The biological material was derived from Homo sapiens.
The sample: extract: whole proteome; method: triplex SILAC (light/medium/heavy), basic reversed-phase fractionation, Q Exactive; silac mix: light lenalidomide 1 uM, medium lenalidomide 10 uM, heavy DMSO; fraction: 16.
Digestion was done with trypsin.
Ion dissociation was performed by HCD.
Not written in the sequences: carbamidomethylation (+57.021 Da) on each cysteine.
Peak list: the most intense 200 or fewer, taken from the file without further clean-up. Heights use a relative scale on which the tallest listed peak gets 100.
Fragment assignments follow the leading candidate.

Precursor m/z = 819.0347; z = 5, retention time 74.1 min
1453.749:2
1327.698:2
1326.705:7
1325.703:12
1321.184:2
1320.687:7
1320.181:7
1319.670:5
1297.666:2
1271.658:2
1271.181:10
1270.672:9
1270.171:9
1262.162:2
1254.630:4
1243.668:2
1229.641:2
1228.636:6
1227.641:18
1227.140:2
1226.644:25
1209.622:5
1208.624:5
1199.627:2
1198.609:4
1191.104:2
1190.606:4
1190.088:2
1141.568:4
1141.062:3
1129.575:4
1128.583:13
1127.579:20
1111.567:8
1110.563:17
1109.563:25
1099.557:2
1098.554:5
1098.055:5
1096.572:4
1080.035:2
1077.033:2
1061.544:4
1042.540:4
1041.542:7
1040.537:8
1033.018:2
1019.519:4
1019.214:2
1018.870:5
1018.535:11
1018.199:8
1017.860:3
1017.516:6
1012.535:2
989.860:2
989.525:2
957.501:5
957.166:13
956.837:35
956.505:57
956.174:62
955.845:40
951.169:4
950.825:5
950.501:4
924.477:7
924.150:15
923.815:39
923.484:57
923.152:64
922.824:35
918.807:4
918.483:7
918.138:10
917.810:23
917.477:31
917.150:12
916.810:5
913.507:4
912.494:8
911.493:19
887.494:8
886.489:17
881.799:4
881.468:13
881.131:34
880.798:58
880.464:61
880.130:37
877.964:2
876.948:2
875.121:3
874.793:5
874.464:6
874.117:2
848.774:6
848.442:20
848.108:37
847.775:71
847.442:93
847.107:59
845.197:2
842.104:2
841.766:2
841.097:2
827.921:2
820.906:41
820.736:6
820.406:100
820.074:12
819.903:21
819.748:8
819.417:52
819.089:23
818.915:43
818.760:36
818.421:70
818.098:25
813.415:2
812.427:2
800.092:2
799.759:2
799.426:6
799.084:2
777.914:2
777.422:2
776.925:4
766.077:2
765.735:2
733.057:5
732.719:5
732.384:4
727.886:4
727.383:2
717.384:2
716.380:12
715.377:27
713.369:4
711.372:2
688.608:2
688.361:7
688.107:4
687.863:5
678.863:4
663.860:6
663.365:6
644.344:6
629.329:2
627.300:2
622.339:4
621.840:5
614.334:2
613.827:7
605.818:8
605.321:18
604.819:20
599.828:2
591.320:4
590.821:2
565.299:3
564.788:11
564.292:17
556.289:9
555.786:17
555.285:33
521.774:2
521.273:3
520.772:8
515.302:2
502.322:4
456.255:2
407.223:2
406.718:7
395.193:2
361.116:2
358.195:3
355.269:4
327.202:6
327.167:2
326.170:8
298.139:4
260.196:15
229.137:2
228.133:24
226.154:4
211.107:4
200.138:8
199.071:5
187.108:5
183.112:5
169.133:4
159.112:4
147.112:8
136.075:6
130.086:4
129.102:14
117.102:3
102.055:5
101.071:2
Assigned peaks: 147.112 = y(1) | 260.196 = y(2) | 502.322 = y(4) | 886.489 = y(8) | 1017.516 = y(9) | 621.840 = y(11)++ | 678.863 = y(12)++ | 1098.055 = y(20)++ | 732.384 = y(20)+++ | 799.084 = y(22)+++ | 1270.171 = y(24)++ | 847.107 = y(24)+++ | 1319.670 = y(25)++ | 880.130 = y(25)+++ | 922.824 = y(26)+++ | 955.845 = y(27)+++ | 355.269 = b(3) | 515.302 = b(4) | 644.344 = b(5) | 715.377 = b(6) | 358.195 = b(6)++ | 812.427 = b(7) | 406.718 = b(7)++ | 911.493 = b(8) | 456.255 = b(8)++ | 1040.537 = b(9) | 520.772 = b(9)++ | 1127.579 = b(10) | 564.292 = b(10)++ | 1226.644 = b(11) | 613.827 = b(11)++ | 1325.703 = b(12) | 663.365 = b(12)++ | 1453.749 = b(13) | 727.383 = b(13)++ | 776.925 = b(14)++ | 950.501 = b(27)+++ | 129.102 = y(1)-H2O | 130.086 = y(1)-NH3 | 1033.018 = y(19)-NH3++ | 169.133 = b(3)-H2O++ | 1109.563 = b(10)-H2O | 555.285 = b(10)-H2O++ | 1208.624 = b(11)-H2O | 1209.622 = b(11)-NH3 | 604.819 = b(11)-H2O++ | 159.112 = internal-SV-CO | 187.108 = internal-SV | 200.138 = internal-VQ-CO | 226.154 = internal-PK | 228.133 = internal-VQ | 298.139 = internal-EAP | 326.170 = internal-PVE | 327.202 = internal-VVQ | 361.116 = internal-CEA | 627.300 = internal-PTGEIE | 101.071 = imm Q | 102.055 = imm E | 229.137 = internal-VQ M+1 | 407.223 = b(7)++ M+1 | 521.273 = b(9)++ M+1 | 521.774 = b(9)++ M+2 | 555.786 = b(10)-H2O++ M+1 | 556.289 = b(10)-H2O++ M+2 | 564.788 = b(10)++ M+1 | 605.321 = b(11)-H2O++ M+1 | 605.818 = b(11)-H2O++ M+2 | 614.334 = b(11)++ M+1 | 622.339 = y(11)++ M+1 | 663.860 = b(12)++ M+1 | 716.380 = b(6) M+1 | 717.384 = b(6) M+2 | 732.719 = y(20)+++ M+1 | 733.057 = y(20)+++ M+2 | 777.422 = b(14)++ M+1 | 847.442 = y(24)+++ M+1 | 847.775 = y(24)+++ M+2 | 848.108 = y(24)+++ M+3 | 880.464 = y(25)+++ M+1 | 880.798 = y(25)+++ M+2 | 881.131 = y(25)+++ M+3 | 887.494 = y(8) M+1 | 912.494 = b(8) M+1 | 923.152 = y(26)+++ M+1 | 923.484 = y(26)+++ M+2 | 923.815 = y(26)+++ M+3 | 956.174 = y(27)+++ M+1 | 956.505 = y(27)+++ M+2 | 956.837 = y(27)+++ M+3 | 1041.542 = b(9) M+1 | 1042.540 = b(9) M+2 | 1098.554 = y(20)++ M+1 | 1110.563 = b(10)-H2O M+1 | 1111.567 = b(10)-H2O M+2 | 1128.583 = b(10) M+1 | 1227.641 = b(11) M+1 | 1228.636 = b(11) M+2 | 1229.641 = b(11) M+3 | 1270.672 = y(24)++ M+1 | 1271.181 = y(24)++ M+2 | 1320.181 = y(25)++ M+1 | 1320.687 = y(25)++ M+2 | 1321.184 = y(25)++ M+3 | 1326.705 = b(12) M+1 | 1327.698 = b(12) M+2
Rank 1: KILCEAPVESVVQVSGTVISRPAGQENPKMPTGEIEIK (confidence 0.99)
Modified residues: only the fixed ones
Calculated mass: 4090.1443 Da
Mass error: -1.7 ppm
Cleavages seen: 21 of 37
Stretches of unproven order: K1-L3, S15-G16, T17-V18, I19-E26, P28-K29, P31-E34, I35-E36